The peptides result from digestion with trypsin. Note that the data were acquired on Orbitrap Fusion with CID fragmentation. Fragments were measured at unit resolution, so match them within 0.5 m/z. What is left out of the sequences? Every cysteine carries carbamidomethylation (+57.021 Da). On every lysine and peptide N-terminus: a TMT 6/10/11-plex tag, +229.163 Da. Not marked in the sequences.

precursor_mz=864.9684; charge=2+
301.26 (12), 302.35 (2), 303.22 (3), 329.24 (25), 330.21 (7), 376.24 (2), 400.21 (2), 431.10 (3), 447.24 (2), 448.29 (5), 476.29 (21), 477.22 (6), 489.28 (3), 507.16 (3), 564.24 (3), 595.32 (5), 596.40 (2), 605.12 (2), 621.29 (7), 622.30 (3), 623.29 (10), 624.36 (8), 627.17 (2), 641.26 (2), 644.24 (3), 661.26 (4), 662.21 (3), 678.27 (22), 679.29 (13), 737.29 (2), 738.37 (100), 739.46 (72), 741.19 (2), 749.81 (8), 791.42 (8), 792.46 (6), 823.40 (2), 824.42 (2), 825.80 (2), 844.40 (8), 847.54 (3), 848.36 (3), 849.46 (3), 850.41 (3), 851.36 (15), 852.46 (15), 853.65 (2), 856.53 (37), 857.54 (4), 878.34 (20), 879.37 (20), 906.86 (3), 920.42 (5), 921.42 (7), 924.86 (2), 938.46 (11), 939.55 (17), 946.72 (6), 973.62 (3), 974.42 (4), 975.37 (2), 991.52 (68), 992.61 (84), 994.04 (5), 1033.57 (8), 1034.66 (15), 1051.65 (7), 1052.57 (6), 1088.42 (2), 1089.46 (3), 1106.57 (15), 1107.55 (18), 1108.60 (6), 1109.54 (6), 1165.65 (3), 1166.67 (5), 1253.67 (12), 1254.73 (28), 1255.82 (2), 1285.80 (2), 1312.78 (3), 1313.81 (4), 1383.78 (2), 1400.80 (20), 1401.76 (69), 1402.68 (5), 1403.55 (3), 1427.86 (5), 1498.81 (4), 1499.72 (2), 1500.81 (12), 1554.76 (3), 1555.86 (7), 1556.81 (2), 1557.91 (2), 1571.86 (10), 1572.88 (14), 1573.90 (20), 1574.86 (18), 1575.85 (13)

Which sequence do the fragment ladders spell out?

Taking the precursor at m/z 864.9684 with its charge of 2+, we get a neutral mass of 1727.922 Da.

The y-ion series, read from the C-terminus, with a start of 19.018 (water plus a proton):
y? 303.22: +284.20 = tentatively F + H, or H + M(+15.99), or Q + R, order unknown
y? 564.24: +261.02 = tentatively C(+57.02) + T, or F + N, or M(+15.99) + N, order unknown
y? 621.29: +57.05 = G
y? 678.27: +56.98 = G
y? 791.42: +113.15 = L/I
y? 878.34: +86.92 = S
y? 991.52: +113.18 = L/I
y? 1106.57: +115.05 = D
y? 1253.67: +147.10 = F
y? 1400.80: +147.13 = F
MH+ exceeds the last y ion by 328.13, corresponding to V with the terminal +229.16

The b ions, taken from the N-terminus, build up from a proton (1.007):
b1 329.24: +328.23 = V with the terminal +229.16
b2 476.29: +147.05 = F
b3 623.29: +147.00 = F
b4 738.37: +115.08 = D
b5 851.36: +112.99 = L/I
b6 938.46: +87.10 = S
b7 1051.65: +113.19 = L/I
b8 1108.60: +56.95 = G
b9 1165.65: +57.05 = G
b10 1312.78: +147.13 = F
b? 1554.76: +241.98 = tentatively E + L/I, or N + Q, order unknown
Whole peptide (MH+, less water) minus the last b ion: 156.16 = R

Between the cleavages of b 1312.78 and y 303.22, by the precursor mass: 113.94 = N
Between the cleavages of b 1554.76 and y 303.22, by the precursor mass: 128.04 = tentatively Q, or A + G, order unknown

Combined: VFFDLSLGGFN<gap 128.04>R. These steps give only the mass of each gap. Any L could be I.

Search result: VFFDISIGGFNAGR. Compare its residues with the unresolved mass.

The gap of 128.04 is AG, calculated 128.059.
Total: 1727.920 Da calculated, 1727.922 Da from the precursor.

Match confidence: confident
What each peak is: a(1) (301.26); y(3) (303.22); b(1) (329.24); y(4)-NH3 (400.21); a(2) (448.29); b(2) (476.29); b(2)+i (477.22); y(5) (564.24); a(3) (595.32); y(6) (621.29); y(6)+i (622.30); b(3) (623.29); y(7)-NH3 (661.26); y(7) (678.27); b(4) (738.37); y(8) (791.42); a(5) (823.40); b(5) (851.36); y(9) (878.34); b(6)-H2O (920.42); b(6) (938.46); y(10)-NH3 (974.42); y(10)-NH3+i (975.37); y(10) (991.52); b(7)-H2O (1033.57); b(7) (1051.65); y(11)-NH3 (1089.46); y(11) (1106.57); b(8) (1108.60); b(9) (1165.65); y(12) (1253.67); b(10) (1312.78); y(13) (1400.80); b(13) (1554.76)